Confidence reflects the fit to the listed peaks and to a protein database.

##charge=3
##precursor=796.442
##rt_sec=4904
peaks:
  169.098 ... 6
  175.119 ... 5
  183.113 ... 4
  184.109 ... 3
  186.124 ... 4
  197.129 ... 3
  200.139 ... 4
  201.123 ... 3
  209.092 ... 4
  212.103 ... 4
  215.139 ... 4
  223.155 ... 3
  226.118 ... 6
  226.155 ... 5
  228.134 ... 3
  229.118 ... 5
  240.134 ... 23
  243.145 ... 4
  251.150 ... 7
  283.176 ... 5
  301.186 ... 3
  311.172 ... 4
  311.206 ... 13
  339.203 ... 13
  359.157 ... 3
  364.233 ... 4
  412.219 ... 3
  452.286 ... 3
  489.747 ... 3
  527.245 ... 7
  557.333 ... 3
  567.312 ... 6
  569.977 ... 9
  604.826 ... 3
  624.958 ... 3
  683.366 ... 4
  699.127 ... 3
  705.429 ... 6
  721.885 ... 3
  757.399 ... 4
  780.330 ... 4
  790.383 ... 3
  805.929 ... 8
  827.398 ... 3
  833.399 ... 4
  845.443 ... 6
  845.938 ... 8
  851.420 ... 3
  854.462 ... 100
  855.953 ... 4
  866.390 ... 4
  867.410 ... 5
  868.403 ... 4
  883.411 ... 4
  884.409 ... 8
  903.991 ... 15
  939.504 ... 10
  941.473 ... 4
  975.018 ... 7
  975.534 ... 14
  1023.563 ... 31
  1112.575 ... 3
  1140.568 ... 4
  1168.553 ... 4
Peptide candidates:
#1 LDIPAAVPPAAEEPSFLQPLRR | firm
Modifications: none
Theoretical neutral mass: 2386.3009 Da
Explained intensity: 57%
Bonds covered: 11 of 21
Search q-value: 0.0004
Protein: Inactive rhomboid protein 1 (Rhbdf1, Q6PIX5)
Organism: Mus musculus
Measured neutral mass: 2386.304 Da
Peak labels: 854.46 [y15^2+], 1023.56 [y19^2+], 240.13 [internal PAA], 903.99 [y16^2+], 339.20 [internal LQP], 939.50 [y17^2+], 805.93 [y14^2+], 845.94 [y15-17^2+], 975.02 [y18^2+], 169.10 [internal PA], 845.44 [y15-18^2+], 226.12 [internal QP], 229.12 [b2], 175.12 [y1], 757.40 [y13^2+], 557.33 [y9^2+], 721.89 [y12^2+], 197.13 [internal VP], 452.29 [internal LQPL], 201.12 [a2]

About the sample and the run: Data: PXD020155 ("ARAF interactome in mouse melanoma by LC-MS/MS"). The sample is from Mus musculus. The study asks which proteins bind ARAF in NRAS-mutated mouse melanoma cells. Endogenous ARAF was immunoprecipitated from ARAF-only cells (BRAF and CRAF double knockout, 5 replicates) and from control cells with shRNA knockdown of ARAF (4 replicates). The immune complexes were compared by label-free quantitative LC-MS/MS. Sample conditions: strain: NRAS-mutated mouse melanoma cells; material: cultured melanoma cells; medium: HAM F-12 with 10% fetal bovine serum; extract: anti-ARAF immunoprecipitation, on-bead tryptic digest. Cleavage enzyme: trypsin. Note that the data were acquired on Q Exactive HF-X with HCD fragmentation.